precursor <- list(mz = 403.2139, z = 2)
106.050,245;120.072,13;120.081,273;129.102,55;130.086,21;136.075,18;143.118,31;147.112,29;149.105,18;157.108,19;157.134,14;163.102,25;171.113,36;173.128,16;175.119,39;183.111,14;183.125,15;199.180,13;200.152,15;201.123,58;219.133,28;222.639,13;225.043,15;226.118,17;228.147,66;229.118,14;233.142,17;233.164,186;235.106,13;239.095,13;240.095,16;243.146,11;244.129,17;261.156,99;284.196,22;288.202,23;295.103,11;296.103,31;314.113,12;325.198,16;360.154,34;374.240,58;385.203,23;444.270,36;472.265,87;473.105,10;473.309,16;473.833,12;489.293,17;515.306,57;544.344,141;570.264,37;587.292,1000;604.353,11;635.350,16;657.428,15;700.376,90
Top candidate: KNC(+57.02)AIIS (confidence 70%) or none of these (confidence 30%)
Labelled peaks:
* 106.050 = y1
* 201.123 = y2-H2O
* 219.133 = y2
* 226.118 = b2-NH3
* 243.146 = b2
* 570.264 = b5-NH3
* 587.292 = b5
* 700.376 = b6
Probably co-isolated: FIAVLNK/2 at m/z 402.75, with y1 147.112, y2 261.156, y3 374.240, y4 473.309, b5 544.344, y6 657.428

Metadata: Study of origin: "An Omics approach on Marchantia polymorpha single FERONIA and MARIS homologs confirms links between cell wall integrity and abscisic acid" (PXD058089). The sample was obtained from Marchantia polymorpha. Recorded for this sample: run type: fraction series; material: thallus with rhizoids; pooled conditions: Tak-1, Tak-2, Mpfer-1, Mpmri-1; extract: strong cation exchange fractionation; fraction: SCX fraction 6. enzyme=trypsin. The instrument in this experiment was Q Exactive Plus; ions were fragmented by HCD.